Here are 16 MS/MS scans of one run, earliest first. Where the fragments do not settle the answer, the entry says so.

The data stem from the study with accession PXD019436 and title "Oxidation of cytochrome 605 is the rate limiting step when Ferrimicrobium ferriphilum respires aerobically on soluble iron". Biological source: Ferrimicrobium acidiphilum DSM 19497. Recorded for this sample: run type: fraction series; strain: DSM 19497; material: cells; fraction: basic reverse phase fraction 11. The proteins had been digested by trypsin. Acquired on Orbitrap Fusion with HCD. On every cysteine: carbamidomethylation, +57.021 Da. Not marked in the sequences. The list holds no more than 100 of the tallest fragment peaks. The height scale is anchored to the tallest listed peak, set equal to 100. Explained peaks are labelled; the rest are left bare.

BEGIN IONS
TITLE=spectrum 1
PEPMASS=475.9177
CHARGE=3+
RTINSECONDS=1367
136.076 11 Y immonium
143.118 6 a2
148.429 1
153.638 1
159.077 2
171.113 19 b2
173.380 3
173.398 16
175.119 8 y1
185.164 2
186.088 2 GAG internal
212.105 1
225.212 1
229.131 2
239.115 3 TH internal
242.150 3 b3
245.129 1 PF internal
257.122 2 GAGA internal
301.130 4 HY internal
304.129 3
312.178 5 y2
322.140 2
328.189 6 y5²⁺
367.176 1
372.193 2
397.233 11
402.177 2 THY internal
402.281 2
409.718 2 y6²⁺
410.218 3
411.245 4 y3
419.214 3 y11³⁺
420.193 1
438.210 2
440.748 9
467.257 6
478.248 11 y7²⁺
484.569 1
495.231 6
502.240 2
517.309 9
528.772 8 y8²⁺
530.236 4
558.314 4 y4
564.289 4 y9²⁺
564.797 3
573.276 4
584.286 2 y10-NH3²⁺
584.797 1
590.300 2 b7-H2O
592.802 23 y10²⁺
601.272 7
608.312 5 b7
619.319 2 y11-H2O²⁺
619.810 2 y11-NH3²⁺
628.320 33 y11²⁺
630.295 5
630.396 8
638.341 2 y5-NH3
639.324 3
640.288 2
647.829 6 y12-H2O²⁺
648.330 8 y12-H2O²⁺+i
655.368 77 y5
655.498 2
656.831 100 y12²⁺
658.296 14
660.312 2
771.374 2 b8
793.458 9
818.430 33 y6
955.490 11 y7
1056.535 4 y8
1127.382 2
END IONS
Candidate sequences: {"LGAGATHYPFVHR": 0.99}
Formula: C66H96N20O16 | Mass error: -0.0 ppm | Share of listed intensity explained: 73% | Backbone bonds with an ion: 12 of 12 | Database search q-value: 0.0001

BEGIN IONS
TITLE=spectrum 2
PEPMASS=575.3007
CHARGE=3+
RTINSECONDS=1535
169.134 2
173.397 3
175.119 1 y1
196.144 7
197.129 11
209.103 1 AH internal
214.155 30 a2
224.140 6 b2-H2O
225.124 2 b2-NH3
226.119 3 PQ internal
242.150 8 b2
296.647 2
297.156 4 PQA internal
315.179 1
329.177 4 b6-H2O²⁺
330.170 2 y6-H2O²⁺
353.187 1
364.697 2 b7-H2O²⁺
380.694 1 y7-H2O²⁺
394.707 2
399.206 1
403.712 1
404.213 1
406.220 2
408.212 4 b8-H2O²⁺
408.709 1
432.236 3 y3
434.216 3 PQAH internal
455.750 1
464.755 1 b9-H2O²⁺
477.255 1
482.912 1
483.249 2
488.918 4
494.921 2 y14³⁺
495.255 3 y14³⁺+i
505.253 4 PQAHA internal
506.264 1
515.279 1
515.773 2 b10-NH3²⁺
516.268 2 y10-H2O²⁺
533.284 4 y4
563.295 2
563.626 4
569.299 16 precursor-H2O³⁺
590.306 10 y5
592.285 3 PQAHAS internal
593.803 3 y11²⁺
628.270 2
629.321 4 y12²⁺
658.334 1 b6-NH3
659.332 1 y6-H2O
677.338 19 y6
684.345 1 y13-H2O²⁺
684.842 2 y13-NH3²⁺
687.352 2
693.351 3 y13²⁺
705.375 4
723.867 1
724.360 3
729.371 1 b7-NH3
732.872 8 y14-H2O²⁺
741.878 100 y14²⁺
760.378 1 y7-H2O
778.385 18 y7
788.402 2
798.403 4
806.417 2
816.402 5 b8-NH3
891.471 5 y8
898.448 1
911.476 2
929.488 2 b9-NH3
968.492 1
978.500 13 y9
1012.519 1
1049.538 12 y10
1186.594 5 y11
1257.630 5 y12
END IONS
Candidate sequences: {"QIPQAHASLTSGTWAR": 0.99}
Formula: C75H118N24O23 | Mass error: +0.1 ppm | Share of listed intensity explained: 81% | Backbone bonds with an ion: 13 of 15 | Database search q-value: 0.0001

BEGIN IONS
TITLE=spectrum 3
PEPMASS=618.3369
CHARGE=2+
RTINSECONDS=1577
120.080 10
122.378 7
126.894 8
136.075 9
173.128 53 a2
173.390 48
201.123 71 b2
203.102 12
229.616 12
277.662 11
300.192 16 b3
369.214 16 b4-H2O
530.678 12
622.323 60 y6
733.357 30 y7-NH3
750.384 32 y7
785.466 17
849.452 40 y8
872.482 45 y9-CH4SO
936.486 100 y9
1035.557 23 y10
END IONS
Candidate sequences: {"SLVSVQGSLAM[Oxidation]K": 0.90}
Formula: C52H94N14O18S | Mass error: +0.1 ppm | Share of listed intensity explained: 77% | Backbone bonds with an ion: 5 of 11 | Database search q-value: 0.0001

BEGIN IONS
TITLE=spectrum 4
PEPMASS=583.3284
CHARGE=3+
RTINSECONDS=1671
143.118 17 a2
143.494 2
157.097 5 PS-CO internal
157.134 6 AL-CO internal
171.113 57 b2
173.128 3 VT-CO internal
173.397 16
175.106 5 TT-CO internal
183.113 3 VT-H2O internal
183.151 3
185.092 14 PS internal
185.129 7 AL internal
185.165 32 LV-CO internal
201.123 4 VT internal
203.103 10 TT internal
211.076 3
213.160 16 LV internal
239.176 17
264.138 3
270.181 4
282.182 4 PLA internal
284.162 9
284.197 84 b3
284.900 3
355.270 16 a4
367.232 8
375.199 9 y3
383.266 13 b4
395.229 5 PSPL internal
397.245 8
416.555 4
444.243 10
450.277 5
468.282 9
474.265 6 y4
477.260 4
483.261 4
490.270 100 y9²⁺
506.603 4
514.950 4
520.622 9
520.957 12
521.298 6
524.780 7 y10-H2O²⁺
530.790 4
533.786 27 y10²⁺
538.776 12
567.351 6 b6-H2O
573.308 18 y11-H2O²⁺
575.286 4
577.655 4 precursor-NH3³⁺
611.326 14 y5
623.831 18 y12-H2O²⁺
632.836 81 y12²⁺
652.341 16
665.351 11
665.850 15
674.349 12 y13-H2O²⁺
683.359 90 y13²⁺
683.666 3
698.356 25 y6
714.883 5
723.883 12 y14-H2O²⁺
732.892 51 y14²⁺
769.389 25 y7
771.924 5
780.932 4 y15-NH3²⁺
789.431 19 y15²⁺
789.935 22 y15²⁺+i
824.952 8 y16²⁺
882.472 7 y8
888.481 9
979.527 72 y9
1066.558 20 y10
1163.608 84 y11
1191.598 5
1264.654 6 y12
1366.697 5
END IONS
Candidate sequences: {"VALVTTPSPLASHVAER": 0.99}
Formula: C77H130N22O24 | Mass error: +0.3 ppm | Share of listed intensity explained: 81% | Backbone bonds with an ion: 14 of 16 | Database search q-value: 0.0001

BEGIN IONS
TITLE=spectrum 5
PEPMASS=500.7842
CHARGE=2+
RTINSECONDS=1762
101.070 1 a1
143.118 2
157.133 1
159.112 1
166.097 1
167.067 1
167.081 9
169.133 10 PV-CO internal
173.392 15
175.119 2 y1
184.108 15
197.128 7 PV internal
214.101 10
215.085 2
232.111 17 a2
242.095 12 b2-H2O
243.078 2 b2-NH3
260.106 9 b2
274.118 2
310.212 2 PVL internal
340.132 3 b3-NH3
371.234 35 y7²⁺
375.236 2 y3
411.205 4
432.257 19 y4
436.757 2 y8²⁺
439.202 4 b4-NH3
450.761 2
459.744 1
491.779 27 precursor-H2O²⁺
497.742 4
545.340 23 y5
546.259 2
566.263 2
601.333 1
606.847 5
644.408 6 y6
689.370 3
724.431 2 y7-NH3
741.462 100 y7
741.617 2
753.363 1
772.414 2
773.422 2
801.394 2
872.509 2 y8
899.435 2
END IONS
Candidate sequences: {"QMPVLGSIR": 0.99}
Formula: C43H77N13O12S | Mass error: +0.3 ppm | Share of listed intensity explained: 75% | Backbone bonds with an ion: 7 of 8 | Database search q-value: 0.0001

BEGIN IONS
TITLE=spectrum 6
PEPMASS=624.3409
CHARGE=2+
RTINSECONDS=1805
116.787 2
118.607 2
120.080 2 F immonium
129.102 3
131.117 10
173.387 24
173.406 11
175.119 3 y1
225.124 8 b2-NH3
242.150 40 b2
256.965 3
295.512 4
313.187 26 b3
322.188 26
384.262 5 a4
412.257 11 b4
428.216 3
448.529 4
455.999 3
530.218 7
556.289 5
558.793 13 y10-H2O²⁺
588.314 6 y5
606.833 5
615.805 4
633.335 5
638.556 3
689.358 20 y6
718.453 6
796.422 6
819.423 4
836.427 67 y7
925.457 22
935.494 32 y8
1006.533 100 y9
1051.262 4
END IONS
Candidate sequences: {"LQAVFTNDLAR": 0.99}
Formula: C55H90N16O17 | Mass error: +0.2 ppm | Share of listed intensity explained: 67% | Backbone bonds with an ion: 6 of 10 | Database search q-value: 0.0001

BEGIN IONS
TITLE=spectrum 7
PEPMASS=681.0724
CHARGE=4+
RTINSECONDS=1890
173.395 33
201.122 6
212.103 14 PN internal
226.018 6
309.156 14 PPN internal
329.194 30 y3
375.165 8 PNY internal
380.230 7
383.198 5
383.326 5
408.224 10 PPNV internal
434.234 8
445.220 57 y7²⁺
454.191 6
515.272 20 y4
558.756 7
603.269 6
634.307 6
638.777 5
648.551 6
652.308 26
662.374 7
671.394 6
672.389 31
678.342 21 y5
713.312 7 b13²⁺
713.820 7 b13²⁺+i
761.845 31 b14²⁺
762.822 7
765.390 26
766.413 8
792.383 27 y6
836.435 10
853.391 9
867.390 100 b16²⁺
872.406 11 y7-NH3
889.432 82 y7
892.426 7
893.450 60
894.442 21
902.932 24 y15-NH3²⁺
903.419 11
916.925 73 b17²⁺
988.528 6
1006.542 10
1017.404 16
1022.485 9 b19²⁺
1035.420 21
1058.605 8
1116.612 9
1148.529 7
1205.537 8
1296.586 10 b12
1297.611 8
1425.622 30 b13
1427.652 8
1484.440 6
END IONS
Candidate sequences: {"DYVGHGIGTQMHEPPNVPNYWPGR": 0.90}
Formula: C122H173N35O35S | Mass error: +1.9 ppm | Share of listed intensity explained: 57% | Backbone bonds with an ion: 9 of 23 | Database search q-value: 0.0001

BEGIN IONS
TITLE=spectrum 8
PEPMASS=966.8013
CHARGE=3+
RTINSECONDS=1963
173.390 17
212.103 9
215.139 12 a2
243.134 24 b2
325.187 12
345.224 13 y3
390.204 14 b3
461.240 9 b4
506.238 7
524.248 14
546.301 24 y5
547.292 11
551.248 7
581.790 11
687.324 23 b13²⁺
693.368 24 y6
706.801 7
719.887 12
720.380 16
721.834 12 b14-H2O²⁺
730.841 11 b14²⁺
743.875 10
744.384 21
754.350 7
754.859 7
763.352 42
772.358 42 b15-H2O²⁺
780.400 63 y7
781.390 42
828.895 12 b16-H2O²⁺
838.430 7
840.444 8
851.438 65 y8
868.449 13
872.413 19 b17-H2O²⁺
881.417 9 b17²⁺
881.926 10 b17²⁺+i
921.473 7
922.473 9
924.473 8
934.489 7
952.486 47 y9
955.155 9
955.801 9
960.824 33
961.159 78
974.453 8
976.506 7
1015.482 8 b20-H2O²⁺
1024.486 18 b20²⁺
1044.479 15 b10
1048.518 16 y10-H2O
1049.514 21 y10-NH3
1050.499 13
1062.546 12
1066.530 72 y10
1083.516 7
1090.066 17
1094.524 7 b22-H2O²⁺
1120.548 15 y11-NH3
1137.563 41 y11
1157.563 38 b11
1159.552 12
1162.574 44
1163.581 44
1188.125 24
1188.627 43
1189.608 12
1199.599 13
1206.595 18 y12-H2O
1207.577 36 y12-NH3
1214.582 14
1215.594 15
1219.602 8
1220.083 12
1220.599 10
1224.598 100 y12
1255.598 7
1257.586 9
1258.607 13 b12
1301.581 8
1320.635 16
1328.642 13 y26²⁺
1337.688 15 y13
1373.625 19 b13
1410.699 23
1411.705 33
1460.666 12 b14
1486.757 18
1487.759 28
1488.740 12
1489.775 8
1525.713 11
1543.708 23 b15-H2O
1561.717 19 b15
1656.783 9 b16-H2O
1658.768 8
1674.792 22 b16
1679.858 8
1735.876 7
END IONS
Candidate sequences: {"IEFASSSNHALTDSTISANTASFSNGLR": 0.99}
Formula: C122H192N36O46 | Mass error: +1.0 ppm | Share of listed intensity explained: 51% | Backbone bonds with an ion: 18 of 27 | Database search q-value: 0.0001

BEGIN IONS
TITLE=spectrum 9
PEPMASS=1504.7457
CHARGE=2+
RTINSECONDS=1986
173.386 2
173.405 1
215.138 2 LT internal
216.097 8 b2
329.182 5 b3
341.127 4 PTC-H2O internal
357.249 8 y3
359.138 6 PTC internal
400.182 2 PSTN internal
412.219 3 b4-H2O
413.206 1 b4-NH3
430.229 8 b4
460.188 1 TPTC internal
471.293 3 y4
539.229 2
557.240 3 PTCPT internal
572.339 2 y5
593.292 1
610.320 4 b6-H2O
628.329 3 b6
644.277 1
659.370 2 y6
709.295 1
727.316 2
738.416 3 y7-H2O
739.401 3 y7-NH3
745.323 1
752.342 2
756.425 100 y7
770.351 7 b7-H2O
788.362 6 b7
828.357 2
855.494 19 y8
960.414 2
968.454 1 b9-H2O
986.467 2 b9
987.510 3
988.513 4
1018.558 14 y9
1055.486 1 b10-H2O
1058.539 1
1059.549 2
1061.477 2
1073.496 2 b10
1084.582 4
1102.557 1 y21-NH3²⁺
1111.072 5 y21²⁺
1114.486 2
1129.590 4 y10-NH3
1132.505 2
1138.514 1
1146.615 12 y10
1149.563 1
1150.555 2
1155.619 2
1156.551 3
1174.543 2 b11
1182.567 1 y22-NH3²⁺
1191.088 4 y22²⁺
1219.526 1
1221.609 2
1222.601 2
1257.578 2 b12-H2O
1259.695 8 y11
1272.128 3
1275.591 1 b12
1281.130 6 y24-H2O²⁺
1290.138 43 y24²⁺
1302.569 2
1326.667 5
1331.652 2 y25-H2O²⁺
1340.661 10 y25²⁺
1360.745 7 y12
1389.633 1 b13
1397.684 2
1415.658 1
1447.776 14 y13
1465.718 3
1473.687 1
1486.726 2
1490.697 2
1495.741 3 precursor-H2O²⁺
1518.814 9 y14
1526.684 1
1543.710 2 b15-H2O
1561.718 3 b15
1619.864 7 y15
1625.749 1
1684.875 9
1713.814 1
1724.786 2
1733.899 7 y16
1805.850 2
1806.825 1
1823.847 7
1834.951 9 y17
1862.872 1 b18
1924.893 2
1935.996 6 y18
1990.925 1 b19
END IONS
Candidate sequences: {"SQLTPTCPTSTTNTASTLQYVPSTNPLK": 0.99}
Formula: C128H210N34O47S | Mass error: -1.3 ppm | Share of listed intensity explained: 80% | Backbone bonds with an ion: 22 of 27 | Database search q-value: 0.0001

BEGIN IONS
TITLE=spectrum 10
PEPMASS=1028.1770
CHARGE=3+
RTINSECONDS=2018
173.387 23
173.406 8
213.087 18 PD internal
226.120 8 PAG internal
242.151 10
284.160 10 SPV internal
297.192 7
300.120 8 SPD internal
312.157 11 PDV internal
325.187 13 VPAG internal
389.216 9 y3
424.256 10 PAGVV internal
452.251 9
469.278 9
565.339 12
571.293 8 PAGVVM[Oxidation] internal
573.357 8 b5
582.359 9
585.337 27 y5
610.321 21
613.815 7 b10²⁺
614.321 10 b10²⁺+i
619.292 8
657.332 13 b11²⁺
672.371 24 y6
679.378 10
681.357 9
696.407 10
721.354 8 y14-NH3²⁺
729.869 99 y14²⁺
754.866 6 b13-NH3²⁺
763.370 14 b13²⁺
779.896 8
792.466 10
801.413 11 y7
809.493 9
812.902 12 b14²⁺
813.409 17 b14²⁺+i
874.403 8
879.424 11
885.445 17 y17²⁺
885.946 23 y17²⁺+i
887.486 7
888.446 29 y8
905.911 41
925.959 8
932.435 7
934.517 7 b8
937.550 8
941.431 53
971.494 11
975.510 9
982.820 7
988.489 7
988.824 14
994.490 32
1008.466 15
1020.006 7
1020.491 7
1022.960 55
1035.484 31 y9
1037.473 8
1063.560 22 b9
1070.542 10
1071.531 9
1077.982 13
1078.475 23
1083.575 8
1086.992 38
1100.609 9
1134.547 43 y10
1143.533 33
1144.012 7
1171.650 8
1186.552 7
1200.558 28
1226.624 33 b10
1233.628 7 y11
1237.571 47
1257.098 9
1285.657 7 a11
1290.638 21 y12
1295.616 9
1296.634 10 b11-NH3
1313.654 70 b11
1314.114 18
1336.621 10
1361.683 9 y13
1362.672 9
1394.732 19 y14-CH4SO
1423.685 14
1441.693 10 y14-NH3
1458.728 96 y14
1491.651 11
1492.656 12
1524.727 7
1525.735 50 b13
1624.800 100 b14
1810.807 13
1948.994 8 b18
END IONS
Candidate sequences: {"GFLVRPTYEYSPDVPAGVVM[Oxidation]SESPVNQK": 0.99}
Formula: C138H212N34O44S | Mass error: -0.8 ppm | Share of listed intensity explained: 53% | Backbone bonds with an ion: 17 of 27 | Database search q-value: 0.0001

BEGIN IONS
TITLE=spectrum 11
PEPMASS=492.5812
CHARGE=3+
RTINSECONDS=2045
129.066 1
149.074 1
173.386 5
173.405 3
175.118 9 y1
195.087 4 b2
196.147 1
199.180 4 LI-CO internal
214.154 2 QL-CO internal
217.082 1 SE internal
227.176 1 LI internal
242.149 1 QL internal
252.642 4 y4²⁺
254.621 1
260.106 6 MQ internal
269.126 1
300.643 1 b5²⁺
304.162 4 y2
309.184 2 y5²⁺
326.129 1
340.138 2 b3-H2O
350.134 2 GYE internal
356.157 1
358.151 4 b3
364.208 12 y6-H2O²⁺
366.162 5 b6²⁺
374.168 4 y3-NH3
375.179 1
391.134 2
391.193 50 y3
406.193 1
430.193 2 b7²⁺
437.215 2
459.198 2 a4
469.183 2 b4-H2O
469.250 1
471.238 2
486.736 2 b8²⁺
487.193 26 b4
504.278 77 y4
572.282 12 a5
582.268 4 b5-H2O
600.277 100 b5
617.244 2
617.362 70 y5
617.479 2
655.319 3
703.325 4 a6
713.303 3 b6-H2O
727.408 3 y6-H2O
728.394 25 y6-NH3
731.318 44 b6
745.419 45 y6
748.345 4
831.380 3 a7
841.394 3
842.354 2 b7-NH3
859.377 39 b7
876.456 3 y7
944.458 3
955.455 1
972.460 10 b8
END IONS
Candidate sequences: {"HGYELMQLISER": 0.99}
Formula: C64H102N18O20S | Mass error: -1.4 ppm | Share of listed intensity explained: 93% | Backbone bonds with an ion: 10 of 11 | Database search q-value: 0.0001

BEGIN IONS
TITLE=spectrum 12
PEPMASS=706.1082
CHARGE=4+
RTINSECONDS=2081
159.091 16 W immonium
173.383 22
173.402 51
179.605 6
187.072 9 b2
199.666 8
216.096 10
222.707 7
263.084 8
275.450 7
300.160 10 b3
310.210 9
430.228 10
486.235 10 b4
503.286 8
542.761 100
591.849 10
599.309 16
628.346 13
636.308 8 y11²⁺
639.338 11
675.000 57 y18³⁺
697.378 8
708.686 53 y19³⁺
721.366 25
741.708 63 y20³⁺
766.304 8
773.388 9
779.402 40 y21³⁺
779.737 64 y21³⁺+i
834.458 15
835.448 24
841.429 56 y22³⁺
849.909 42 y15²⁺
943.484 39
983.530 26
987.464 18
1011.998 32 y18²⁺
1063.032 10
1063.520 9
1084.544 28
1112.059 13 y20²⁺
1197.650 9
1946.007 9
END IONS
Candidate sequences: {"DAIWLVTPNLPSKDAPIGEDERDNR": 0.90}
Formula: C122H193N35O42 | Mass error: -0.2 ppm | Share of listed intensity explained: 47% | Backbone bonds with an ion: 8 of 24 | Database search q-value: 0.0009

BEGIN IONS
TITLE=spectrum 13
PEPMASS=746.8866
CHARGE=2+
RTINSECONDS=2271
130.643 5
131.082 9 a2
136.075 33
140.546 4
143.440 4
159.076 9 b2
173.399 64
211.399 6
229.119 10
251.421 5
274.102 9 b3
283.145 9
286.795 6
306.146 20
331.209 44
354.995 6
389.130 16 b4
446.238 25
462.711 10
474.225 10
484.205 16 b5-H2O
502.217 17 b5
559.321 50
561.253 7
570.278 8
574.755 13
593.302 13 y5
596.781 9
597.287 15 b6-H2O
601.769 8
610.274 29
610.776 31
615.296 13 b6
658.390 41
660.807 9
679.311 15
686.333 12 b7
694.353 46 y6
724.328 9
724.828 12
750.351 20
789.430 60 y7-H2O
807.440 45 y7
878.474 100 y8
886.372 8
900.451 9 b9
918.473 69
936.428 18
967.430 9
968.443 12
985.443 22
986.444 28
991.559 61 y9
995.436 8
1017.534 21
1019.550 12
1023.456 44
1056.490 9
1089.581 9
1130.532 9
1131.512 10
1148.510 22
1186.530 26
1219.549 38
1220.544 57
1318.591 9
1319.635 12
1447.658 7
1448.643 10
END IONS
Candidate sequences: {"SADDLLAITNFGQK": 0.98}
Formula: C65H105N17O23 | Mass error: +1.2 ppm | Share of listed intensity explained: 31% | Backbone bonds with an ion: 8 of 13 | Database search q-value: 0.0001
Apparently also in the isolation window: FGEGPHSSSVYAVEMVIDGVR [z=3] - y3 = 331.21, y4 = 446.24, y5 = 559.32, y6 = 658.39, b9 = 886.37, y8 = 918.47, b10 = 985.44, y9 = 1017.53

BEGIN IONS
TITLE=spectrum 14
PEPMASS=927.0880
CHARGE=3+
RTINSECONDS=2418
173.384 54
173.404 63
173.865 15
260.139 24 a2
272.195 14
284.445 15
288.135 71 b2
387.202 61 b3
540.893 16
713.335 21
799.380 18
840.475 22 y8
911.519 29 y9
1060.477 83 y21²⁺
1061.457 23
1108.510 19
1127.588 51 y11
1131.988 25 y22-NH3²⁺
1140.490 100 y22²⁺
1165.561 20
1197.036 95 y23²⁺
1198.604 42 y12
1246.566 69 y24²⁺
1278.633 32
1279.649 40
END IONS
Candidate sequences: {"TWVLCGDGDMM[Oxidation]EGIASEASSLAGHLR": 0.50, "TWVLCGDGDM[Oxidation]MEGIASEASSLAGHLR": 0.40}

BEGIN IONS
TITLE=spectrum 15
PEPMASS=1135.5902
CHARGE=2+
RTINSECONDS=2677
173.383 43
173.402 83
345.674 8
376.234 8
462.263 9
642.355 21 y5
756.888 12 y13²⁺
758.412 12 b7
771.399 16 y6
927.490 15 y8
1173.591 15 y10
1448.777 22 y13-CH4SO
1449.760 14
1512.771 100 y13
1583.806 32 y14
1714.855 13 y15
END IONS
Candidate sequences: {"VTILEMAPEIVM[Oxidation]GVEPEIQR": 0.90}
Formula: C99H168N24O32S2 | Mass error: -1.7 ppm | Share of listed intensity explained: 61% | Backbone bonds with an ion: 7 of 19 | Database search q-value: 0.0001

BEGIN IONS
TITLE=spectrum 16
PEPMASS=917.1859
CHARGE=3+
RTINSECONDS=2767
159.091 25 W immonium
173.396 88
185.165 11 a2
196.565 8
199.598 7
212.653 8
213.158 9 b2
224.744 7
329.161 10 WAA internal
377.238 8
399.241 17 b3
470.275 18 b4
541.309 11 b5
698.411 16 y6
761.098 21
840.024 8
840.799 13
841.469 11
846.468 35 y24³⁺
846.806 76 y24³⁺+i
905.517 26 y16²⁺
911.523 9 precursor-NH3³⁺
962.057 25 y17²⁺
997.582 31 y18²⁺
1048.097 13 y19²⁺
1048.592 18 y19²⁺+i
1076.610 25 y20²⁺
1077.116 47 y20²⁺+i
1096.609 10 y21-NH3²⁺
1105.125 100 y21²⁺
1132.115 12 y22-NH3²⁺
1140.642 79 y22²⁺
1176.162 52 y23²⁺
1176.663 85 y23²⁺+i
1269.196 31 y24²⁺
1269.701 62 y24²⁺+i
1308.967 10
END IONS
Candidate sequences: {"VLWAAGGTAIAEGISHYILKPLIAER": 0.90}
Formula: C128H205N33O34 | Mass error: +1.2 ppm | Share of listed intensity explained: 82% | Backbone bonds with an ion: 10 of 25 | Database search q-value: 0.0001